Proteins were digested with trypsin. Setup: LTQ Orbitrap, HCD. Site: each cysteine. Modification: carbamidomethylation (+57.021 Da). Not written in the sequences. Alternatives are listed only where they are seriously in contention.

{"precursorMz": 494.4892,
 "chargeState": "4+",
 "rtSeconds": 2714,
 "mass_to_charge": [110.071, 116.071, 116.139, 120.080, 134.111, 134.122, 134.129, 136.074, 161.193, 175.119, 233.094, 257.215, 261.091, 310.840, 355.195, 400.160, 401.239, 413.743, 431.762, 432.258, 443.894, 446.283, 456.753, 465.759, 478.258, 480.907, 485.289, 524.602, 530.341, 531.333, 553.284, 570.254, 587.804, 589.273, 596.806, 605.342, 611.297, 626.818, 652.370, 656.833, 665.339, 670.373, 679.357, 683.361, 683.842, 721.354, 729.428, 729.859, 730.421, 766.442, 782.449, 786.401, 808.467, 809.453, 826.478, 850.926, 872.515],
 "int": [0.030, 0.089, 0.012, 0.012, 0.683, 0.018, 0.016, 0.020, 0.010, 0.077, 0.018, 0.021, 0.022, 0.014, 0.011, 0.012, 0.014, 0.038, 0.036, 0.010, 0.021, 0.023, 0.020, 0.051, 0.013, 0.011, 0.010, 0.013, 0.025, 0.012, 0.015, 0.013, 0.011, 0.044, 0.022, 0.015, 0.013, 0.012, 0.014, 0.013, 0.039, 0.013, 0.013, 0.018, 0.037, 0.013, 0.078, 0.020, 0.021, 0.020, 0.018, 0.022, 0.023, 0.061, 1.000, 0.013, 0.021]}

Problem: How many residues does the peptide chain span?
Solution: Number of residues: 15.

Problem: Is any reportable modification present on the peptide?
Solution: Yes. Mods: dimethylation on the N-terminus and dimethylation on K12.

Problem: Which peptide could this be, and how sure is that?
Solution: [Dimethyl]-DMELEHFDERDK[Dimethyl]AQR - good, 90%

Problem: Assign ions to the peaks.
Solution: H immonium at 110.07, a1 at 116.07, F immonium at 120.08, y1 at 175.12, y7+++ at 310.84, y6++ at 401.24, y10+++ at 443.89, y7-H2O++ at 456.75, y7++ at 465.76, y12+++ at 524.60, y4 at 530.34, y9-H2O++ at 587.80, y9++ at 596.81, y14+++ at 611.30, y10++ at 665.34, y11++ at 729.86, y12++ at 786.40, y13++ at 850.93

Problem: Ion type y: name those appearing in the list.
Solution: y1, y4, y6, y7, y9, y10, y11, y12, y13 and y14.